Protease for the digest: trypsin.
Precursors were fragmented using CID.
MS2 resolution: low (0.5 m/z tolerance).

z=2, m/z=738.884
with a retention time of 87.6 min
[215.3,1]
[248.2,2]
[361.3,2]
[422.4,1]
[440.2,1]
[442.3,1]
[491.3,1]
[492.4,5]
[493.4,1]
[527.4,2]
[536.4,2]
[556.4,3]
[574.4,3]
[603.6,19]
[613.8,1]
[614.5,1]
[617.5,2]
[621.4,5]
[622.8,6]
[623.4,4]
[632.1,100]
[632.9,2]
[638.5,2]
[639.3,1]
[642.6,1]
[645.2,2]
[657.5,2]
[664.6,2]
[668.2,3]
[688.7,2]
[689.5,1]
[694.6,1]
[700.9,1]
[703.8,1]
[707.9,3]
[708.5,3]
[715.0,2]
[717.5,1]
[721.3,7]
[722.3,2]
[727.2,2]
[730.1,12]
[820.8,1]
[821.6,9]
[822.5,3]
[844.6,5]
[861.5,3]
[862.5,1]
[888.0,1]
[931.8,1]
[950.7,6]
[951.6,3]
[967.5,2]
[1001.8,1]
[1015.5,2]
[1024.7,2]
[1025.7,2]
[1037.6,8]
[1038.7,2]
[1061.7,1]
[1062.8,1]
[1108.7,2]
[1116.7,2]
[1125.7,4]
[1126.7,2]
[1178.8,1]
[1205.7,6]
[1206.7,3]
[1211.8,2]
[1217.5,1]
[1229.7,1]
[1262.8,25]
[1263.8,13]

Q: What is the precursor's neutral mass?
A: The calculation (m/z − 1.00728) × 2 returns 1475.753 Da.

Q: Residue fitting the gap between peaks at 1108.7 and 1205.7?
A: With a residue mass of 97.1, proline (P) matches the gap of 97.0.

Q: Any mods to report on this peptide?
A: No modifications to list.

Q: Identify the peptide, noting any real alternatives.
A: {"TIGPASESIEMLTK": "99%"}

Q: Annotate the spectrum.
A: {"492.4": "y4", "493.4": "y4+i", "603.6": "y11(2+)", "621.4": "y5", "632.1": "y12(2+)", "688.7": "y13(2+)", "730.1": "precursor-H2O(2+)", "821.6": "y7", "822.5": "y7+i", "950.7": "y8", "951.6": "y8+i", "1037.6": "y9", "1038.7": "y9+i", "1108.7": "y10", "1205.7": "y11", "1206.7": "y11+i", "1262.8": "y12", "1263.8": "y12+i"}

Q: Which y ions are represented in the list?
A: y4, y5, y7, y8, y9, y10, y11, y12 and y13.